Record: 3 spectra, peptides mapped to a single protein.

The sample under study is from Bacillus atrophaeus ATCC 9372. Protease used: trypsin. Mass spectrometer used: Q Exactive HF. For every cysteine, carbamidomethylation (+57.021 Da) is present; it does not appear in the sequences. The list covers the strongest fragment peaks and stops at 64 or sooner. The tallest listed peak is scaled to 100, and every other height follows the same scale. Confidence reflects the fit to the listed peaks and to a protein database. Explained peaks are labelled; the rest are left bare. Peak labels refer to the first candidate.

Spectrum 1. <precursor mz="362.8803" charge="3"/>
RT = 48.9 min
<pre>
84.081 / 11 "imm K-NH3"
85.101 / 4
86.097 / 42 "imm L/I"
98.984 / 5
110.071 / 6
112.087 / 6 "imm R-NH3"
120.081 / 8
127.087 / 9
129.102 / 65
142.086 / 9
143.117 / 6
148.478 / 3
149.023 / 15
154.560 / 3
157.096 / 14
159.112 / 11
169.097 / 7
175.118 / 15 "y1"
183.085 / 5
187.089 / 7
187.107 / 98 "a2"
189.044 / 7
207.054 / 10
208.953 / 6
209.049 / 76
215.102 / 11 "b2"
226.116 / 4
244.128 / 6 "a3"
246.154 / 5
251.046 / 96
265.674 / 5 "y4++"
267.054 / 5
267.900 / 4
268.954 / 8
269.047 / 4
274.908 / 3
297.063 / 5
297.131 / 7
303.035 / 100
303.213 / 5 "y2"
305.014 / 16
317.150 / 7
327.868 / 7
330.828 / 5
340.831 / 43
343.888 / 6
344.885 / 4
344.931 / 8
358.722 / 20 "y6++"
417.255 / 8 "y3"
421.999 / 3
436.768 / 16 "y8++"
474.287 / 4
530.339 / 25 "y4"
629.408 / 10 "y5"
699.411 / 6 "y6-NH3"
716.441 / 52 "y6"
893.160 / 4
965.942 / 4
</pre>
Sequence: DVGVSVLNKR, probability 0.99

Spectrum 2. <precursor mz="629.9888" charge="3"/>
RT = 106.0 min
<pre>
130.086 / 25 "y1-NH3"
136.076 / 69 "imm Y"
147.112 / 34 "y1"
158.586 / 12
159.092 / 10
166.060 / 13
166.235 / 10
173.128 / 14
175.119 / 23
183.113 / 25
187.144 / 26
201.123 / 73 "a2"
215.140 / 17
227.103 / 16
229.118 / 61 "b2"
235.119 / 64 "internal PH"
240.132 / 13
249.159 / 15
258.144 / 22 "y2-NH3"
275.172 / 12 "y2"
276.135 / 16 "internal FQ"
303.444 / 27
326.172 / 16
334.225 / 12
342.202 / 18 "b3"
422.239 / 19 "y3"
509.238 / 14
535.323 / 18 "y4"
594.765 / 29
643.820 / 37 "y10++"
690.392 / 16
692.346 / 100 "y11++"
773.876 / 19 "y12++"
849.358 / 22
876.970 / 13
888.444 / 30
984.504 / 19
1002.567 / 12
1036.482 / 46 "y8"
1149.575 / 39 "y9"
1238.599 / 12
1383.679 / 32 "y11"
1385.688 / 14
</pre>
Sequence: IDLYPHINEEELFQK, probability 0.99

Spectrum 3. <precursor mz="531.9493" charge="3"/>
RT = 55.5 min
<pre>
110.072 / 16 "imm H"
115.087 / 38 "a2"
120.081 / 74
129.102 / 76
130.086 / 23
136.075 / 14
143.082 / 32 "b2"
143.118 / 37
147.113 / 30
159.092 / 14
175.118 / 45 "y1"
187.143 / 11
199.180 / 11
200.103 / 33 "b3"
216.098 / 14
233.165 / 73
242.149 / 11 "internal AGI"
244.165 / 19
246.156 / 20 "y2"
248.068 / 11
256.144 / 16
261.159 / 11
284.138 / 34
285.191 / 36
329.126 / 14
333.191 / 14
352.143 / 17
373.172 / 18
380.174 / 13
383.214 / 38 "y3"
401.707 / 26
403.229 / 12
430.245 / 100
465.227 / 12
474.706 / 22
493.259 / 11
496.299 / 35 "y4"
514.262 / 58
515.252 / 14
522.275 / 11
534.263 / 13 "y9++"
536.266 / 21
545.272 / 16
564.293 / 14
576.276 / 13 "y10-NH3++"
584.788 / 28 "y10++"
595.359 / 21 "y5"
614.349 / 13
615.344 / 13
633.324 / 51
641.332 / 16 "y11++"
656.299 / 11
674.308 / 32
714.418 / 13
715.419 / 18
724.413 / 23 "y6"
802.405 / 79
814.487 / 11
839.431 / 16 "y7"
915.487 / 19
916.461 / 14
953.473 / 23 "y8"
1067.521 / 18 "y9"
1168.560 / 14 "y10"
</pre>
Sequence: AAGIITNNDEVIHAR, probability 0.99

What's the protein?
NAD(FAD) dehydrogenase (BATR1942_12820, A0ABM5M085).

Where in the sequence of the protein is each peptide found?
AAGIITNNDEVIHAR (144-158), DVGVSVLNKR (218-227), IDLYPHINEEELFQK (271-285).

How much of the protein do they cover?
40 of 422 amino acid residues (9%).